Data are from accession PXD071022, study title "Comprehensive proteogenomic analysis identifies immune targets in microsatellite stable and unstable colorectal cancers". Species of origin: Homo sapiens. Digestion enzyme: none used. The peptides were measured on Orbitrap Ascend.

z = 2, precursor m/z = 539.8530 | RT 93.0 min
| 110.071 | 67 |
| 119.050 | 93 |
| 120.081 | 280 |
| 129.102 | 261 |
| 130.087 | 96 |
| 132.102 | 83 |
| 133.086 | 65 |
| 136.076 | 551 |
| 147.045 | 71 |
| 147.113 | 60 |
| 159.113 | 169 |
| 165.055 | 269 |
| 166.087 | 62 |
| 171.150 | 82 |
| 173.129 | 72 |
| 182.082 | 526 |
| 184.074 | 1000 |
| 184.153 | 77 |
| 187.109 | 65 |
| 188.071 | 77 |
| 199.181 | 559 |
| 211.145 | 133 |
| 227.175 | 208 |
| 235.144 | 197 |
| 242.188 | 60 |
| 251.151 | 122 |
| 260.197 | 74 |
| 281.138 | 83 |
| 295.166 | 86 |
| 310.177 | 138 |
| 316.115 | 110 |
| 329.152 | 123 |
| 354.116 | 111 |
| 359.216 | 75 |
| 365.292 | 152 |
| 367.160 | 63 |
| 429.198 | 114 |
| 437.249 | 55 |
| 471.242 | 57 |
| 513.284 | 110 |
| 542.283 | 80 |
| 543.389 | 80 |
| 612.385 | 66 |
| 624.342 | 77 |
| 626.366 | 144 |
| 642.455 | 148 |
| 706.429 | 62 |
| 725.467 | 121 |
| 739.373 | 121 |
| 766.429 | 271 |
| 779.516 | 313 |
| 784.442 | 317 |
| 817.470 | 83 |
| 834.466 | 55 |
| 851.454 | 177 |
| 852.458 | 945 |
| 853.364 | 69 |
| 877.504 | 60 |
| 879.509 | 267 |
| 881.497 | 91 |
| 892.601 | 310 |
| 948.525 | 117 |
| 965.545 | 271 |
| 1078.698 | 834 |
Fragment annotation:
ion	m/z
y1 +K	147.113
y2 +L	260.197
y5 +LGI	543.389
y6 +V	642.455
y7 +H	779.516
y8 +L	892.601
b2 +SV	187.109
b4 +LH	437.249
b7 +VLG	706.429
y1-H2O	129.102
y1-NH3	130.087
y2-H2O	242.188
a2	159.113
precursor	1078.698
imm(H)	110.071
Peptide: SVLHVLGILK
Reliability: 90%
Mods: none; Formula: C51H91N13O12; Precursor error: +0.4 ppm; Species: Homo sapiens; Neutral mass: 1077.691 Da; Order not shown by the fragments: S1-V2, L6-G7